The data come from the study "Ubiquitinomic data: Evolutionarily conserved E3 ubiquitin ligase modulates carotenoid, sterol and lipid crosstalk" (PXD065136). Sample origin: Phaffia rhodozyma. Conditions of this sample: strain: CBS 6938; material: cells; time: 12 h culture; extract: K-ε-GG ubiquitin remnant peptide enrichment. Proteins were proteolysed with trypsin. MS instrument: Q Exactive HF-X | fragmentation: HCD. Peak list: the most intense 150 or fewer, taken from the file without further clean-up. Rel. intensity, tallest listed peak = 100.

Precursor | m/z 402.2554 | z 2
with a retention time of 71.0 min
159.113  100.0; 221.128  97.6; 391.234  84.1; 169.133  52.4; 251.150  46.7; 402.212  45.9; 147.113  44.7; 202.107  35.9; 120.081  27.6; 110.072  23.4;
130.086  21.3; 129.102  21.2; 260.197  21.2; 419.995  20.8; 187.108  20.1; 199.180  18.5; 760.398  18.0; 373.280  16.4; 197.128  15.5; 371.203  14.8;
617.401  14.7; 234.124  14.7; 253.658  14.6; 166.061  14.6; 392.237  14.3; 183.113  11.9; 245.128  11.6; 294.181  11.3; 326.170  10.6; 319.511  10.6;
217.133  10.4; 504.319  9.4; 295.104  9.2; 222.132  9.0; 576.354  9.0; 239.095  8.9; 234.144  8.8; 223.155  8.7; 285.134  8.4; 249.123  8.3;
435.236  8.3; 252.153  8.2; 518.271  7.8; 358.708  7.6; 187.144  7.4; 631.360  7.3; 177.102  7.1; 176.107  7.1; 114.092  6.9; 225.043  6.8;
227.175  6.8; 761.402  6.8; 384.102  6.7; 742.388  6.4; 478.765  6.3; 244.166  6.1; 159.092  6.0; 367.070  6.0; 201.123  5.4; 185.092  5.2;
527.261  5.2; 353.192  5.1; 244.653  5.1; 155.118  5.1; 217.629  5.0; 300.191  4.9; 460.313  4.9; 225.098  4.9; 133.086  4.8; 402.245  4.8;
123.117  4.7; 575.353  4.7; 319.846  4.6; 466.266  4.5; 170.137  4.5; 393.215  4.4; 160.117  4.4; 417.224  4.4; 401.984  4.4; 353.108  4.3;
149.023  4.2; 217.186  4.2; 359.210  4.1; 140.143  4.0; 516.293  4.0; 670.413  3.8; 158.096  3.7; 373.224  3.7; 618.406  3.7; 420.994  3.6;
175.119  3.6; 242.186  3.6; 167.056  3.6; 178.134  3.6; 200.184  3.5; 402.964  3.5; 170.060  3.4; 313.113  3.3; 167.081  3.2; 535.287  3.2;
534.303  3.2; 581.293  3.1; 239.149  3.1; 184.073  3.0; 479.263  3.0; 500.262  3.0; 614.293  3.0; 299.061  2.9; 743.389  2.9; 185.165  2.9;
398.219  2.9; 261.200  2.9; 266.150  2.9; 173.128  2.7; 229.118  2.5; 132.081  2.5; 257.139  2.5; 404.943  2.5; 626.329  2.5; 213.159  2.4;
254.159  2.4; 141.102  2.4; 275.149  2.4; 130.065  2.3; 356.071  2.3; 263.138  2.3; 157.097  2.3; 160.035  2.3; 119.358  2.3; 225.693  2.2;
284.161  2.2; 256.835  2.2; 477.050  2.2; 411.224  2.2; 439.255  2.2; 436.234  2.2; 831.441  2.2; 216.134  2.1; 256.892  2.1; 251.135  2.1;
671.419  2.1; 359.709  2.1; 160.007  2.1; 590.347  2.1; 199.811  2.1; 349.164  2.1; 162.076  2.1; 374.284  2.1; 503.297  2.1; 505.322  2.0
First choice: SVLIPFK
Confidence: 0.98
Mods: none
Molecular formula: C40H66N8O9
Monoisotopic mass: 802.4953 Da
Error: +1.2 ppm
Backbone bonds with an ion: 5 of 6
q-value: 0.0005
Source protein: Synaptic vesicle transporter SVOP and related transporters (Major facilitator superfamily) (A0A0F7SYZ6)
Protein's organism: Phaffia rhodozyma
Matched peaks:
mz,ion
120.081,imm. F
129.102,y1-H2O
130.086,y1-NH3
147.113,y1
159.113,a2
160.117,a2 iso1
187.108,b2
294.181,y2
300.191,b3
373.224,y3-H2O
391.234,y3
392.237,y3 iso1
504.319,y4
505.322,y4 iso1
617.401,y5
618.406,y5 iso1
Further peaks fit a co-eluting peptide: TFPVEIFHSK (3+, m/z 402.22): y2 234.144, b2 249.123, y3 371.203, y4 518.271, y5 631.360, y6 760.398